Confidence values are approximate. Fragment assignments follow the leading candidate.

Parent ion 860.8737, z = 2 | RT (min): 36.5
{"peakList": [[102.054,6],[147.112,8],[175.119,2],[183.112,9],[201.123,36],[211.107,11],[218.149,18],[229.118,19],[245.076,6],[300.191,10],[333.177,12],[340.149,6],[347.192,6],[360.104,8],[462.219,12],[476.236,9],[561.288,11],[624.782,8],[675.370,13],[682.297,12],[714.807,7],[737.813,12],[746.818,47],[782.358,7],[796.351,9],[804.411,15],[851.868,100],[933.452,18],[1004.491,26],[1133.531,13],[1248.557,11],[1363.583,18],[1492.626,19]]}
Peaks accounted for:
851.87: precursor-18^2
746.82: y13^2
201.12: a2
1004.49: y9
1492.63: y13
229.12: b2
1363.58: y12
933.45: y8
218.15: y2
804.41: y7
675.37: y6
1133.53: y10
682.30: y12^2
737.81: y13-18^2
1248.56: y11
211.11: b2-18
796.35: y14^2
476.24: y4
147.11: y1
360.10: internal-EDD
624.78: y11^2
347.19: y3
340.15: b3-18
245.08: internal-ED
102.05: a1
Putative peptide: EVEDDEAEEAKEEAK, almost certain, 99%
PTMs: none
Calculated monoisotopic mass: 1719.7323 Da
Error: +0.3 ppm
Explained intensity: 87%
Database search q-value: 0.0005
Observed mass: 1719.733 Da
Order not shown by the fragments: A10-K11

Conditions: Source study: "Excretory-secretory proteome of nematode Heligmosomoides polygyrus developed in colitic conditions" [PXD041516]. Organism of origin: Heligmosomoides polygyrus bakeri. Recorded for this sample: material: excretory-secretory products; time: L4 stage (6 days post infection). Protein digestion was performed with trypsin. The mass spectrometer used for acquisition was LTQ Orbitrap Elite.